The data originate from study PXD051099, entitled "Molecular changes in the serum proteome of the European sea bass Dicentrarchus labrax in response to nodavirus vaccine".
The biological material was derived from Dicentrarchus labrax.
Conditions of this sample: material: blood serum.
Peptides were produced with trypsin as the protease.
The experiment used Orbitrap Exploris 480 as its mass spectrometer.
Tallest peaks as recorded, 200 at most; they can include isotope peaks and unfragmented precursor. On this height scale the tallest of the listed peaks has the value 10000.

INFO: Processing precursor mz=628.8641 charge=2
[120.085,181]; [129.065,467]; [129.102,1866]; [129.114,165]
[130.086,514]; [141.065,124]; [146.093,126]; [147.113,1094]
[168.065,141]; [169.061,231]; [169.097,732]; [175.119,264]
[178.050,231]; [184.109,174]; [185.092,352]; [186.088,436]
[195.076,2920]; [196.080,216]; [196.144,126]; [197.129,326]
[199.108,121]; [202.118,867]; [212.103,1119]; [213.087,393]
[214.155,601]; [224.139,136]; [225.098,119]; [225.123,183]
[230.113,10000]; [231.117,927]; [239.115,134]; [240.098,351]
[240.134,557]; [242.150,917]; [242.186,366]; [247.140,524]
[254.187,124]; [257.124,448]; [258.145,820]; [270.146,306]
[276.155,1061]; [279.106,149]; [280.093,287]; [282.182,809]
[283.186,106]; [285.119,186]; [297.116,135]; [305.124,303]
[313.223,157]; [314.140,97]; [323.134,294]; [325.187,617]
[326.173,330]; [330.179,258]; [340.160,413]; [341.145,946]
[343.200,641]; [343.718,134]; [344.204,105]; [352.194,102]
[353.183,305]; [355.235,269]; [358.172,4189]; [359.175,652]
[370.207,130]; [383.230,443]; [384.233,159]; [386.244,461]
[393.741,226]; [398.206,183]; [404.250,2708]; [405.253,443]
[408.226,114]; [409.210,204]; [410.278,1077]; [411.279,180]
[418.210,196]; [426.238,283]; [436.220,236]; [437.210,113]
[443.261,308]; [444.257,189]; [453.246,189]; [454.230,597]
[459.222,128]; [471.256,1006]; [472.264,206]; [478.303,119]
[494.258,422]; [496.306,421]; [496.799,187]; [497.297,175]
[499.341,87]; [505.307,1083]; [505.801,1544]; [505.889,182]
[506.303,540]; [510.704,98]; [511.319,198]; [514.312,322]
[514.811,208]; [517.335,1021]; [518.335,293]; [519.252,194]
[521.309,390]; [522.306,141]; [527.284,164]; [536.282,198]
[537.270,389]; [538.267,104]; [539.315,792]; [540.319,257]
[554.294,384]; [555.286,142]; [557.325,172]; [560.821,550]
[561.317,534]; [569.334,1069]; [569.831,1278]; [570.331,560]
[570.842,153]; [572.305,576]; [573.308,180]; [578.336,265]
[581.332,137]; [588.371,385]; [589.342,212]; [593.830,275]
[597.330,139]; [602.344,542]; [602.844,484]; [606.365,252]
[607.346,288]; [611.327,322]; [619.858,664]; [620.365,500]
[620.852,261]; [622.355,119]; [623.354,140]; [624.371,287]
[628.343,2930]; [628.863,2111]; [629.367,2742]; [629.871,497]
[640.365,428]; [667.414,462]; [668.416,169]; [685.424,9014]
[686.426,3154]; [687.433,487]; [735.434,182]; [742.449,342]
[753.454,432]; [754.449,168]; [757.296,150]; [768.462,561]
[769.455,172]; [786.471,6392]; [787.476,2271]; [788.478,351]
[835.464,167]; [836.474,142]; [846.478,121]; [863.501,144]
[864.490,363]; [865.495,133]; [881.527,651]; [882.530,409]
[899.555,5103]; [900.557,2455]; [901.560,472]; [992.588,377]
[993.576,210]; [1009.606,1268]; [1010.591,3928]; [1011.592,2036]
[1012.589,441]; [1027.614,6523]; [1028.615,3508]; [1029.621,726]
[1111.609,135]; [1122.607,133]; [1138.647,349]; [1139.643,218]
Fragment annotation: [(147.11, "y1"), (276.16, "y2"), (404.25, "y3"), (517.34, "y4"), (588.37, "y5"), (685.42, "y6"), (786.47, "y7"), (393.74, "y7++"), (899.56, "y8"), (1027.61, "y9"), (514.31, "y9++"), (578.34, "y10++"), (230.11, "b2"), (358.17, "b3"), (471.26, "b4"), (572.31, "b5"), (129.10, "y1-H2O"), (130.09, "y1-NH3"), (258.15, "y2-H2O"), (386.24, "y3-H2O"), (667.41, "y6-H2O"), (768.46, "y7-H2O"), (1009.61, "y9-H2O"), (1010.59, "y9-NH3"), (505.31, "y9-H2O++"), (505.80, "y9-NH3++"), (1138.65, "y10-NH3"), (569.33, "y10-H2O++"), (569.83, "y10-NH3++"), (212.10, "b2-H2O"), (213.09, "b2-NH3"), (340.16, "b3-H2O"), (341.15, "b3-NH3"), (453.25, "b4-H2O"), (454.23, "b4-NH3"), (554.29, "b5-H2O"), (835.46, "b8-H2O"), (202.12, "a2"), (330.18, "a3"), (443.26, "a4"), (619.86, "precursor-H2O++"), (628.86, "precursor++"), (169.10, "PA internal"), (199.11, "TP internal"), (214.16, "QL-CO internal"), (242.15, "QL internal"), (242.19, "IK internal"), (257.12, "QQ internal"), (270.15, "TPA internal"), (282.18, "PAI internal"), (313.22, "AIK internal"), (370.21, "QQL internal"), (383.23, "LTPA internal"), (410.28, "PAIK internal"), (539.32, "PAIKE internal"), (231.12, "b2 iso1"), (283.19, "PAI internal iso1"), (359.18, "b3 iso1"), (384.23, "LTPA internal iso1"), (405.25, "y3 iso1"), (411.28, "PAIK internal iso1"), (472.26, "b4 iso1"), (506.30, "y9-NH3++ iso1"), (514.81, "y9++ iso1"), (518.34, "y4 iso1"), (540.32, "PAIKE internal iso1"), (570.33, "y10-NH3++ iso1"), (573.31, "b5 iso1"), (620.37, "precursor-H2O++ iso1"), (629.37, "precursor++ iso1"), (629.87, "precursor++ iso2"), (668.42, "y6-H2O iso1"), (686.43, "y6 iso1"), (687.43, "y6 iso2"), (787.48, "y7 iso1"), (788.48, "y7 iso2"), (836.47, "b8-H2O iso1"), (900.56, "y8 iso1"), (901.56, "y8 iso2"), (1011.59, "y9-NH3 iso1"), (1012.59, "y9-NH3 iso2"), (1028.62, "y9 iso1"), (1029.62, "y9 iso2"), (1139.64, "y10-NH3 iso1")]
Sequence: TQQLTPAIKEK
Estimated probability: 0.99
Modified residues: none; Mass error: +0.0 ppm; Share of listed intensity explained: 78%; Bonds covered: 10 of 10; Peptide ends: one end was not made by the enzyme; Residues whose order the peaks leave open: none